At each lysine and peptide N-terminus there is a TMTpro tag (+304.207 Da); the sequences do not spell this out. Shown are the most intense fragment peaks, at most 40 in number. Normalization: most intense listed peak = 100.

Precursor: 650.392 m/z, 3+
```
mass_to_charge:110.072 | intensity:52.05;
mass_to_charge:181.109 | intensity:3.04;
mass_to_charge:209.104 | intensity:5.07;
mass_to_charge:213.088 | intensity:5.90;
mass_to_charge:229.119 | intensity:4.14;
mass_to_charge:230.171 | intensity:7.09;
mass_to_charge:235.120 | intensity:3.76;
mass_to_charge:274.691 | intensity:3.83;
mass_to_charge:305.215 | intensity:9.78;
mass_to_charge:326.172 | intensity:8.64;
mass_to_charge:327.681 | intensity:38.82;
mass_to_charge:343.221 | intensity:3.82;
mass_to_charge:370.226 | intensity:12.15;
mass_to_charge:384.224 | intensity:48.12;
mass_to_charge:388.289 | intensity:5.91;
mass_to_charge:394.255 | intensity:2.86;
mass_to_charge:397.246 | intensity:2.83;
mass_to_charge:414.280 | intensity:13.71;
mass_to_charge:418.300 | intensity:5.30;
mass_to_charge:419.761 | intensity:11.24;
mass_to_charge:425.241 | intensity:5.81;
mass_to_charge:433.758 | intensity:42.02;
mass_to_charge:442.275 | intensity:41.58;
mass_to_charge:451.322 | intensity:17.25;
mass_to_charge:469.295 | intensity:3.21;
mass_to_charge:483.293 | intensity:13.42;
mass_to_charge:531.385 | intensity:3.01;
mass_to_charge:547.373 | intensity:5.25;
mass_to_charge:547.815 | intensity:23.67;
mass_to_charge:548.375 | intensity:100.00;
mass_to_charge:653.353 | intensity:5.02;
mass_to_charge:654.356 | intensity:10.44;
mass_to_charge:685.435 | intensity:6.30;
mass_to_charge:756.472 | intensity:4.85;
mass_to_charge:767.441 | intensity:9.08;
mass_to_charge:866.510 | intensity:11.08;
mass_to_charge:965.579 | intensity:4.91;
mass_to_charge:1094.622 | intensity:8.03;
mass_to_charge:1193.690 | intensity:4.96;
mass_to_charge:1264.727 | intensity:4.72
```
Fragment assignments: 110.072: imm(H); 181.109: int AH-CO; 209.104: int AH; 213.088: int PD; 229.119: int DL; 235.120: int HP; 274.691: y2++; 305.215: intact tag; 326.172: int PDL; 327.681: b3++; 343.221: y3++; 370.226: y4-NH3++; 384.224: b4++; 414.280: a1; 419.761: y5-NH3++; 425.241: int PDLV; 433.758: b5++; 442.275: b1; 451.322: y1; 483.293: b6++; 547.815: b7++; 548.375: y2; 653.353: int PDLVVE; 654.356: b3; 685.435: y3; 756.472: y4; 767.441: b4; 866.510: b5; 965.579: b6; 1094.622: b7; 1193.690: b8; 1264.727: b9
Call: HPDLVVEVAHPK, 0.99
PTMs: only the fixed ones; Monoisotopic mass: 1948.1391 Da; Share of listed intensity explained: 94%; Backbone bonds with an ion: 10 of 11; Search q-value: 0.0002; Neutral mass: 1948.154 Da; Order taken from the database: P2-D3

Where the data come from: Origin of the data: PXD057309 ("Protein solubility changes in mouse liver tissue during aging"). Material from Mus musculus was analysed. Sample details: run type: fraction series; material: liver; fraction: 40. Protein digestion was performed with trypsin. Peptides were fragmented with HCD and the spectra were recorded on Orbitrap Exploris 480.